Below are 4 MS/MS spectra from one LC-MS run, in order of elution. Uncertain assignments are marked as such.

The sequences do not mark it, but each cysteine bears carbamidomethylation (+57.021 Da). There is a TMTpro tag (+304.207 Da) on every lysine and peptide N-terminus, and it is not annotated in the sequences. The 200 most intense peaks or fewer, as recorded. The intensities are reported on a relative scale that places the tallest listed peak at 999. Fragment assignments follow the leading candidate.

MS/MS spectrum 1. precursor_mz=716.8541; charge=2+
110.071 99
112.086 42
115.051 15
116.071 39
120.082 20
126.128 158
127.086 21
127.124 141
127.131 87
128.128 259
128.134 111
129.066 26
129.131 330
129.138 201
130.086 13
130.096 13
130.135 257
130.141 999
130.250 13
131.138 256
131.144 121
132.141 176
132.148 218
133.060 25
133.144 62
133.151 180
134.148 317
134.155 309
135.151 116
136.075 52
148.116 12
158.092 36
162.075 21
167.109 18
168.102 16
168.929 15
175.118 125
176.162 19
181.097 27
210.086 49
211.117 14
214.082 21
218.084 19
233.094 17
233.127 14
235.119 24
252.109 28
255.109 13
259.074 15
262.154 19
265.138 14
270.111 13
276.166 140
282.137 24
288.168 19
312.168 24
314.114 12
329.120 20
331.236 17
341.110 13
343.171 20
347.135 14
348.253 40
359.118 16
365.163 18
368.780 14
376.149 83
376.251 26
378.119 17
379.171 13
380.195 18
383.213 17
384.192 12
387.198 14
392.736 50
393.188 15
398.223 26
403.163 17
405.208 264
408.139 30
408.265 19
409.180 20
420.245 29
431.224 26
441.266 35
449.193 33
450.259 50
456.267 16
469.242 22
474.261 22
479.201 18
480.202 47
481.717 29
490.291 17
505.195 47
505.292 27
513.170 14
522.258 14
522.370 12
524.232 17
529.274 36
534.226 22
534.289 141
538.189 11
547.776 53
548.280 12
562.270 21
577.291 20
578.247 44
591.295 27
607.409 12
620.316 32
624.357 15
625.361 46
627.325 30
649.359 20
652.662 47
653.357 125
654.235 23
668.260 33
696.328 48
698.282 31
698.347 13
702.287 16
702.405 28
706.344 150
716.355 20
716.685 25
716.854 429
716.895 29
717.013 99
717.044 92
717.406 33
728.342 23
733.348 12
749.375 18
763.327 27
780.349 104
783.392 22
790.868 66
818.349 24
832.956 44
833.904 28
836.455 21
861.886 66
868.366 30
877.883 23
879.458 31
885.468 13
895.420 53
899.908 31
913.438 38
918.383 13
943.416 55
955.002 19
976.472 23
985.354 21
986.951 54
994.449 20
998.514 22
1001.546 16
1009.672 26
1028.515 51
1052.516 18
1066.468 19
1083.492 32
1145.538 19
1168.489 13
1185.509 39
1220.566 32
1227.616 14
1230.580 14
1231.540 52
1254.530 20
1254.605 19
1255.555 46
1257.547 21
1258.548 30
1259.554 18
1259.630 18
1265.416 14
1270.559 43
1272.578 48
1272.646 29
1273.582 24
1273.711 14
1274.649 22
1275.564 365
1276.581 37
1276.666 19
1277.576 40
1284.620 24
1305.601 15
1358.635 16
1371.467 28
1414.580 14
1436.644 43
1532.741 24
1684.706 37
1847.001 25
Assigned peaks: 112.086 is imm R-NH3 | 126.128 is tag reporter | 127.124 is tag reporter | 127.131 is tag reporter | 128.128 is tag reporter | 128.134 is tag reporter | 129.131 is tag reporter | 129.138 is tag reporter | 130.135 is tag reporter | 130.141 is tag reporter | 131.138 is tag reporter | 131.144 is tag reporter | 132.141 is tag reporter | 132.148 is tag reporter | 133.144 is tag reporter | 133.151 is tag reporter | 134.148 is tag reporter | 134.155 is tag reporter | 135.151 is tag reporter | 136.075 is imm Y | 158.092 is y1-NH3 | 175.118 is y1 | 252.109 is y4-NH3^2 | 276.166 is y2 | 348.253 is a1 | 376.149 is int(PYD) | 376.251 is b1 | 387.198 is y3-H2O | 405.208 is y3 | 408.139 is int(YDE) | 490.291 is b2 | 505.195 is int(PYDE) | 625.361 is a3 | 653.357 is b3 | 716.854 is precursor^2 | 763.327 is y6-NH3 | 780.349 is y6 | 943.416 is y7
Call: ANYPYDETR
Confidence in the match: 99%
Backbone bonds with an ion: 6 of 8 | Precursor neutral mass: 1431.694 Da

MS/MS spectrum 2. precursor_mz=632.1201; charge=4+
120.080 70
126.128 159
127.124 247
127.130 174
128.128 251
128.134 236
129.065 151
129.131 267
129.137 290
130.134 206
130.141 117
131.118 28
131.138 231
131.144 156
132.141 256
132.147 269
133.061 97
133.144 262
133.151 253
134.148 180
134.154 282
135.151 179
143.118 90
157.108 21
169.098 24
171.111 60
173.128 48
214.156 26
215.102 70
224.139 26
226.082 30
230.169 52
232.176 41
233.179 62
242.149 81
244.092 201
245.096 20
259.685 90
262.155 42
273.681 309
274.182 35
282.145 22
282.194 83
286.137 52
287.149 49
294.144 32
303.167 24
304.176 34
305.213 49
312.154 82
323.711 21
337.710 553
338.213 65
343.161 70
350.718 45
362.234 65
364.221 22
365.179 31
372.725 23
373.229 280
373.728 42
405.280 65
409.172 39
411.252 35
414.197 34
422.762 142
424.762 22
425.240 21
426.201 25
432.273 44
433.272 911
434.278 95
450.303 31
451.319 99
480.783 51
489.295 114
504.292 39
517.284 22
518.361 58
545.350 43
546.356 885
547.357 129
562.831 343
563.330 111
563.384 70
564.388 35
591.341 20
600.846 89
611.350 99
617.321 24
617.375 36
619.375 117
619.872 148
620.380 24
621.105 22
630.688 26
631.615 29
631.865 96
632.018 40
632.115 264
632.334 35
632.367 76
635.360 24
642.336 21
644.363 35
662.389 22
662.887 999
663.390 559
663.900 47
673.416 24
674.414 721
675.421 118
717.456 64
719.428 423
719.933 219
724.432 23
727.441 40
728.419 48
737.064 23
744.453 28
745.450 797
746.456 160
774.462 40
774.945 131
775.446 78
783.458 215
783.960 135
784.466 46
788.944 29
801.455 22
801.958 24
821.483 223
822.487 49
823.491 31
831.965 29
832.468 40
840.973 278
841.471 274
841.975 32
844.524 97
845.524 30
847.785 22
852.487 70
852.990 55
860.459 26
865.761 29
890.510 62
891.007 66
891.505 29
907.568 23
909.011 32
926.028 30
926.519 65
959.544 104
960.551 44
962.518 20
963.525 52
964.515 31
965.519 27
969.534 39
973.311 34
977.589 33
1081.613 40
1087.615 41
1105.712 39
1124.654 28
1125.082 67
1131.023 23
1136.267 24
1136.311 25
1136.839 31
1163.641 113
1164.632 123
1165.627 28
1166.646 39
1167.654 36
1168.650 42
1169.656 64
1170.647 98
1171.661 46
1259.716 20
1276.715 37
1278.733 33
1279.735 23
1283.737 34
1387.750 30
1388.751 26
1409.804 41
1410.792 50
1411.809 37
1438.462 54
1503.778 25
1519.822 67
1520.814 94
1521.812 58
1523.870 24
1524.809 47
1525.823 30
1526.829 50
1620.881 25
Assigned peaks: 120.080 is imm F | 126.128 is tag reporter | 127.124 is tag reporter | 127.130 is tag reporter | 128.128 is tag reporter | 128.134 is tag reporter | 129.131 is tag reporter | 129.137 is tag reporter | 130.134 is tag reporter | 130.141 is tag reporter | 131.138 is tag reporter | 131.144 is tag reporter | 132.141 is tag reporter | 132.147 is tag reporter | 133.144 is tag reporter | 133.151 is tag reporter | 134.148 is tag reporter | 134.154 is tag reporter | 135.151 is tag reporter | 143.118 is int(AV-CO) | 171.111 is int(AV) | 214.156 is int(LQ-CO) | 215.102 is int(VD) | 242.149 is int(LQ) | 244.092 is int(DQ) | 245.096 is int(DQ)+i | 286.137 is int(AVD) | 304.176 is int(FR) | 305.213 is intact tag | 343.161 is int(VDQ) | 362.234 is b1 | 405.280 is a2 | 411.252 is y4^2 | 414.197 is int(QAVD) | 433.272 is b2 | 434.278 is b2+i | 451.319 is y1 | 480.783 is y5-NH3^2 | 489.295 is y5^2 | 504.292 is int(SLFR) | 518.361 is a3 | 546.356 is b3 | 547.357 is b3+i | 562.831 is y6^2 | 563.330 is y6^2+i | 611.350 is y2 | 619.375 is y7^2 | 619.872 is y7^2+i | 631.865 is precursor^4 | 632.115 is precursor^4+i | 632.367 is precursor^4+2i | 662.887 is y8^2 | 663.390 is y8^2+i | 674.414 is b4 | 675.421 is b4+i | 717.456 is a5 | 719.428 is y9^2 | 719.933 is y9^2+i | 724.432 is y3 | 727.441 is b5-H2O | 728.419 is b5-NH3 | 745.450 is b5 | 746.456 is b5+i | 774.462 is y10-H2O^2 | 774.945 is y10-NH3^2 | 775.446 is y10-NH3^2+i | 783.458 is y10^2 | 783.960 is y10^2+i | 784.466 is y10^2+2i | 821.483 is y4 | 822.487 is y4+i | 823.491 is y4+2i | 831.965 is y11-H2O^2 | 832.468 is y11-NH3^2 | 840.973 is y11^2 | 841.471 is y11^2+i | 841.975 is y11^2+2i | 844.524 is b6 | 845.524 is b6+i | 852.487 is b13^2 | 852.990 is b13^2+i | 890.510 is y12^2 | 891.007 is y12^2+i | 891.505 is y12^2+2i | 926.028 is y13^2 | 959.544 is b7 | 960.551 is b7+i | 977.589 is y5 | 1087.615 is b8 | 1124.654 is y6
Call: GALQAVDQLSLFRPLCK isolated at M+1
Confidence in the match: 99%
Backbone bonds with an ion: 16 of 16 | Precursor neutral mass: 2524.451 Da (M+1 peak)

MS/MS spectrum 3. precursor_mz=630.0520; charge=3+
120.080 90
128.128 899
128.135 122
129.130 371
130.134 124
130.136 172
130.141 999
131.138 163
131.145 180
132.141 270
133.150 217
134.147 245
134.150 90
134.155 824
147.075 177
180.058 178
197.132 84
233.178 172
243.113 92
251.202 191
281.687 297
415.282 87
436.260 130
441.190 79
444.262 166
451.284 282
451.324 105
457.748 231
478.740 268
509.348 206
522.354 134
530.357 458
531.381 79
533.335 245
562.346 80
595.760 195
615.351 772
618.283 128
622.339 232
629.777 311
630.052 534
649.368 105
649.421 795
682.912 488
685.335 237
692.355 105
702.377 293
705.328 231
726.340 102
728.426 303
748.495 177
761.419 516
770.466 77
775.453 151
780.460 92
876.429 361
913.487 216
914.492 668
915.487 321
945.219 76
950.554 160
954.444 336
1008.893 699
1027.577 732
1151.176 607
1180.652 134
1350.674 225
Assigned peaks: 120.080 is imm F | 128.128 is tag reporter | 128.135 is tag reporter | 129.130 is tag reporter | 130.134 is tag reporter | 130.136 is tag reporter | 130.141 is tag reporter | 131.138 is tag reporter | 131.145 is tag reporter | 132.141 is tag reporter | 133.150 is tag reporter | 134.147 is tag reporter | 134.150 is tag reporter | 134.155 is tag reporter | 451.324 is y1 | 615.351 is b2 | 630.052 is precursor^3 | 649.421 is y3 | 728.426 is b3 | 748.495 is y4 | 914.492 is b5 | 915.487 is b5+i | 1027.577 is b6
Call: YFLADLLVPTK
Confidence in the match: 99%
Backbone bonds with an ion: 7 of 10 | Precursor neutral mass: 1887.134 Da

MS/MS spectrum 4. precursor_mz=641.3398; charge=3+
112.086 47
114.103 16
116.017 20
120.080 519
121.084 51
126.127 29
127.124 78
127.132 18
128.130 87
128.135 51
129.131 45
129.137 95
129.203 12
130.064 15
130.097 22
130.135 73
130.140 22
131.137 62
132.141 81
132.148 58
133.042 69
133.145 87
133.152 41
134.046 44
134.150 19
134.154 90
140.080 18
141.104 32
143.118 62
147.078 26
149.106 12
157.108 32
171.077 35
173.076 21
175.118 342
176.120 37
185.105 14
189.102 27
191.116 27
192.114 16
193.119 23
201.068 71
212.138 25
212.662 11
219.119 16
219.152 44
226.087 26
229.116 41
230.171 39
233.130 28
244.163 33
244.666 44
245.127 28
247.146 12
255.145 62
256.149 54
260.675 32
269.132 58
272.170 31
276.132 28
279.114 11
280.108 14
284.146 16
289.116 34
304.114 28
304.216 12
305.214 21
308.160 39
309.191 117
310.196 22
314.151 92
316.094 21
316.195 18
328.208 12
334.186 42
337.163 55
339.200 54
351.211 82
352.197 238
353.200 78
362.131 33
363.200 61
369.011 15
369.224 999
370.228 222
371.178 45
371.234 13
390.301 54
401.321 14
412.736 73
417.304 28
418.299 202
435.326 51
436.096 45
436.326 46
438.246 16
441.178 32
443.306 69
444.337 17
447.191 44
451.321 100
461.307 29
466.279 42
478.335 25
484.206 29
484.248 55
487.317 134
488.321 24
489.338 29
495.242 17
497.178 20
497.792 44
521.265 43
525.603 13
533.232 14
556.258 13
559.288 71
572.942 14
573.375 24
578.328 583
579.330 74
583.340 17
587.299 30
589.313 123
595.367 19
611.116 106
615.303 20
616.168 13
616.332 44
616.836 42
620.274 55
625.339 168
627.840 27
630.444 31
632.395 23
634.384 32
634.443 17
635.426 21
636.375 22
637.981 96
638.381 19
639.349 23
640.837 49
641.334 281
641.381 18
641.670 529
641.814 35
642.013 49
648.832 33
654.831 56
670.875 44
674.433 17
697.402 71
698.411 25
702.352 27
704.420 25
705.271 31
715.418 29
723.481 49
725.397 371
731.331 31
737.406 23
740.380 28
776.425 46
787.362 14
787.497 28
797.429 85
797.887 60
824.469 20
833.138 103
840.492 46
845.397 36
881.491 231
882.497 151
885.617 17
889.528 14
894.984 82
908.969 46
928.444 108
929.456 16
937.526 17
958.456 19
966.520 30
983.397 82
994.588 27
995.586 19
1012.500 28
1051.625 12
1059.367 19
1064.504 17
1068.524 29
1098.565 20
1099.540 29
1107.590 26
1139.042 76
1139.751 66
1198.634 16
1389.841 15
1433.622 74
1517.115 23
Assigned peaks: 112.086 is imm R-NH3 | 120.080 is imm F | 121.084 is imm F+i | 126.127 is tag reporter | 127.124 is tag reporter | 127.132 is tag reporter | 128.130 is tag reporter | 128.135 is tag reporter | 129.131 is tag reporter | 129.137 is tag reporter | 130.135 is tag reporter | 130.140 is tag reporter | 131.137 is tag reporter | 132.141 is tag reporter | 132.148 is tag reporter | 133.042 is imm C(cam) | 133.145 is tag reporter | 133.152 is tag reporter | 134.150 is tag reporter | 134.154 is tag reporter | 157.108 is y1-H2O | 173.076 is int(MS(-h2o)-CO) | 175.118 is y1 | 176.120 is y1+i | 201.068 is int(MS(-h2o)) | 229.116 is int(ID) | 247.146 is int(FV) | 255.145 is y2-NH3 | 272.170 is y2 | 305.214 is intact tag | 314.151 is int(LMS(-h2o)) | 351.211 is y3-H2O | 352.197 is y3-NH3 | 353.200 is y3-NH3+i | 369.224 is y3 | 370.228 is y3+i | 371.234 is y3+2i | 390.301 is a1 | 418.299 is b1 | 484.248 is y4 | 521.265 is y9^2 | 578.328 is b2 | 579.330 is b2+i | 641.334 is precursor^3 | 641.670 is precursor^3+i | 697.402 is a3 | 698.411 is a3+i | 725.397 is b3 | 824.469 is b4 | 881.491 is b5 | 882.497 is b5+i | 928.444 is y8 | 929.456 is y8+i | 994.588 is b6 | 995.586 is b6+i | 1107.590 is b7-H2O
Call: LCFVGLMS(-h2o)MIDPPR
Confidence in the match: 60%
Also possible: something else (confidence 40%)
Precursor neutral mass: 1920.998 Da

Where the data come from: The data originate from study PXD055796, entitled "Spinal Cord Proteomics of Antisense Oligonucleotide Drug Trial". The sample analysed here came from Homo sapiens. Sample conditions: run type: fraction series; material: spinal cord tissue; extract: high-pH reversed-phase peptide fraction; fraction: 43. Digested with trypsin. Measured on Orbitrap Astral (HCD).